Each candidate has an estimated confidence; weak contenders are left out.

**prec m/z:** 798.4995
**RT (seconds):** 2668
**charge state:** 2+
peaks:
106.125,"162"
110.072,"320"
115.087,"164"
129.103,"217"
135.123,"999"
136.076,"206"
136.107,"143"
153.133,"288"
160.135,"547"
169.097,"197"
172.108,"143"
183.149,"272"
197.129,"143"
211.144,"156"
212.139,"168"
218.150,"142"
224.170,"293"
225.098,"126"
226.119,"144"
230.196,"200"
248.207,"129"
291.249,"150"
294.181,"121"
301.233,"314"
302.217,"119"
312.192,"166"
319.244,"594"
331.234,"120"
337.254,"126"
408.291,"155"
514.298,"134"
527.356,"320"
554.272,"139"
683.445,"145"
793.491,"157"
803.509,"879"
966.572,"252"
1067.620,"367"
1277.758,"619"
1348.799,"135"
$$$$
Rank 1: K[+6.0201]LAPITYPQGLALAK[+6.0201]
Reliability: firm
Could also be: none
Modified residues: a heavy SILAC label on K1 and a heavy SILAC label on K15
Error: -0.3 ppm
Matched intensity: 71%
Cleavages seen: 9 of 14
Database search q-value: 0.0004
Source protein: Ras-related C3 botulinum toxin substrate 2 (Rac2, Q05144)
Residues: 133-147
Neutral mass: 1594.984 Da
Order taken from the database: K1-L2, P4-I5, P8-L11
Fragment assignments: 153.133 is y1, 224.170 is y2, 337.254 is y3, 408.291 is y4, 803.509 is y8, 966.572 is y9, 1067.620 is y10, 1277.758 is y12, 1348.799 is y13, 248.207 is b2, 319.244 is b3, 793.491 is b7, 135.123 is y1-H2O, 136.107 is y1-NH3, 230.196 is b2-H2O, 301.233 is b3-H2O, 302.217 is b3-NH3, 291.249 is a3, 169.097 is internal AP, 183.149 is internal PI-CO, 211.144 is internal PI, 226.119 is internal PQ, 294.181 is internal PIT-H2O, 312.192 is internal PIT, 136.076 is immonium Y

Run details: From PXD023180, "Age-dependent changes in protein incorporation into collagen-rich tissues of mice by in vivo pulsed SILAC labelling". The biological material was derived from Mus musculus. The sample: treatment: pulsed SILAC heavy lysine diet. The proteins were cleaved with trypsin. Frag. method: HCD.